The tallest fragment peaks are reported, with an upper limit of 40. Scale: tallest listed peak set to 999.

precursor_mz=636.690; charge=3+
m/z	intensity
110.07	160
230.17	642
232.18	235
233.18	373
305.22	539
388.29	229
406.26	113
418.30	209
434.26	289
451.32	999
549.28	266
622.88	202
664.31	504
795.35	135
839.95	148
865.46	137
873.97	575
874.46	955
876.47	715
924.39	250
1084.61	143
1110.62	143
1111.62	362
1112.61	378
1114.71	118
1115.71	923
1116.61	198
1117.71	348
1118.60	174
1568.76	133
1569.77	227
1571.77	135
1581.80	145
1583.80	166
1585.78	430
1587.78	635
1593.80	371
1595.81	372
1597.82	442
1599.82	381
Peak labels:
451.32,y1 +K(tmtpro)
622.88,y5++
434.26,b1 +(tmtpro)-E
549.28,b2 +D
664.31,b3 +D
795.35,b4 +M
924.39,b5 +E
406.26,a1
305.22,intact tag
Match: (tmtpro)-EDDMETK(tmtpro)K(tmtpro)
Match probability: 99%
Other contenders: none close
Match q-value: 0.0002
Protein match: Protein phosphatase methylesterase 1 (PPME1, Q9Y570)
Organism: Homo sapiens
Order taken from the database: T6-K7

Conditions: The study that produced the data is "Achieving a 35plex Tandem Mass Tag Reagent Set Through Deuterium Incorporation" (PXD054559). Derived from Homo sapiens. Sample conditions: material: cells. Enzymatic digestion was performed using trypsin. Fragment ions were generated by HCD.